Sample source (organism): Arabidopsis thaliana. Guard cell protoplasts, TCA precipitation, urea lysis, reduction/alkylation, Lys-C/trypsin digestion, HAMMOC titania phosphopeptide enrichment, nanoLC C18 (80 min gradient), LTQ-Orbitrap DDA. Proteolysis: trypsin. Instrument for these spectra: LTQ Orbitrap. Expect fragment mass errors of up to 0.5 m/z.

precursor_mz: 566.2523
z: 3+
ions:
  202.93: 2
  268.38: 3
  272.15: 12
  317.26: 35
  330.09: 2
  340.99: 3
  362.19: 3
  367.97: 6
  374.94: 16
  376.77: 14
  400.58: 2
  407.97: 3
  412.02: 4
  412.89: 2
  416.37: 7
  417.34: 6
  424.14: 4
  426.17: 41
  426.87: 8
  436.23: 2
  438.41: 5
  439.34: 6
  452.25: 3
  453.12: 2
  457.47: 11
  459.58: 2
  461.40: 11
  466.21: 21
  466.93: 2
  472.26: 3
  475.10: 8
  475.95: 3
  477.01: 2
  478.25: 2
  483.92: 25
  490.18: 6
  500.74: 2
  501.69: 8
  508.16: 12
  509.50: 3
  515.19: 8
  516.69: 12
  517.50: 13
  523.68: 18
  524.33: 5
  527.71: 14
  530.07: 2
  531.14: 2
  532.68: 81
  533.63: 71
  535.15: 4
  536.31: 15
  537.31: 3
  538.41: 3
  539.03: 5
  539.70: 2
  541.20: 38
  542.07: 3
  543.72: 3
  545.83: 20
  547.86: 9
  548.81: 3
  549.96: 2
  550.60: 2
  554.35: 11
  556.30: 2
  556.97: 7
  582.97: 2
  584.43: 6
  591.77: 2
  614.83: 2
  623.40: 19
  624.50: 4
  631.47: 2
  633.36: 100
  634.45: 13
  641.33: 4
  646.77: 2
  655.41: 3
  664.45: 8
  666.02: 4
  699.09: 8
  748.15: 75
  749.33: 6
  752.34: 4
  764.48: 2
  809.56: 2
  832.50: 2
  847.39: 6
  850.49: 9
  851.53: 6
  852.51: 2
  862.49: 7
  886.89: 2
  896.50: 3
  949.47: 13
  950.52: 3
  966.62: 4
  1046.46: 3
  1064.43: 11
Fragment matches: 272.15 is y2; 317.26 is y5^2+; 374.94 is y6^2+; 376.77 is b8-98^2+; 416.37 is b4; 426.17 is b8^2+ or b9-98^2+; 438.41 is y4-98; 483.92 is b10-98^2+; 508.16 is y9^2+; 515.19 is b5; 523.68 is b10-18^2+; 536.31 is y4; 537.31 is y4 iso1; 584.43 is b6-98; 633.36 is y5; 634.45 is y5 iso1; 641.33 is y11^2+; 664.45 is b13-98^2+ or b6-18; 748.15 is y13^2+ or y6; 752.34 is b8-98; 847.39 is y7; 850.49 is b8; 949.47 is b9; 950.52 is b9 iso1; 966.62 is b10-98; 1064.43 is b10
Suggested sequence: TTGRVS(ph)PAVDPPS(ph)PR [almost certain, 99%]
Elemental formula: C65H111N21O28P2
Explained intensity: 46%
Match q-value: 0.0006
From protein: Uncharacterized protein At1g15400 (At1g15400, Q9XI29)
Residues: 95-109
Species: Arabidopsis thaliana
Residues whose order the peaks leave open: T1-R4, P7-A8, P12-S13, P14-R15